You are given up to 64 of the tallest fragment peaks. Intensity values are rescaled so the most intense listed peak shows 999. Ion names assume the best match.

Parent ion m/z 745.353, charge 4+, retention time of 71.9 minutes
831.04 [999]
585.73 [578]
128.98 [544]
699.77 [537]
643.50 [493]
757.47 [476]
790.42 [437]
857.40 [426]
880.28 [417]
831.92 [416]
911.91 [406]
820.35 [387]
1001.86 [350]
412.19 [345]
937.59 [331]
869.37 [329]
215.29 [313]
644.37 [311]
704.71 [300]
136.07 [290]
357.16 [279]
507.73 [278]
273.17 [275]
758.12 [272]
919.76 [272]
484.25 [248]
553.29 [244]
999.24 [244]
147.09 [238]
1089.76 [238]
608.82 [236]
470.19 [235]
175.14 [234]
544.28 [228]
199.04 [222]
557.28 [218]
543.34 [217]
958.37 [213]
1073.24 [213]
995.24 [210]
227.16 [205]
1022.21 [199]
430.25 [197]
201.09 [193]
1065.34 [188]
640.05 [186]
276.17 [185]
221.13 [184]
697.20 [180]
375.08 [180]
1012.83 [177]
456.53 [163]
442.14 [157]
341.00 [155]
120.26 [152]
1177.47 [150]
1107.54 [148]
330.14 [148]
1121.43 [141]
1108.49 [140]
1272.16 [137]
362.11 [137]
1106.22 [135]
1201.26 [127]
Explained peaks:
- 831.04: y13++
- 585.73: y9++
- 699.77: y11++
- 643.50: y10++
- 757.47: y12++
- 880.28: y14++
- 911.91: y22+++
- 820.35: y20+++
- 1001.86: y16++
- 412.19: y3-H2O or y6++
- 136.07: Y immonium
- 273.17: y4++
- 175.14: y1
- 430.25: y3
- 1065.34: y17++
- 375.08: b4-H2O
- 120.26: F immonium
Peptide call: SGTFQAQEKELVFDIDMTDYDDVRR - confident
Modified residues: none
Matched intensity: 37%
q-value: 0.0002
Protein: DNA primase (prim1.S, Q800A4)
Taxon: Xenopus laevis
Measured neutral mass: 2977.383 Da
Residues the ladder does not order: S1-T3, F4-Q5, A6-E8, E10-L11, M17-D21, V23-R24

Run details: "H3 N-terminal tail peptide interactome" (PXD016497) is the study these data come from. Species sampled: Xenopus laevis. Recorded for this sample: material: egg extract; extract: biotinylated H3.3 N-terminal tail peptide pull-down, streptavidin beads. Protein cleavage by trypsin. Acquired on Orbitrap Fusion with HCD. MS2 resolution: low (0.5 m/z tolerance).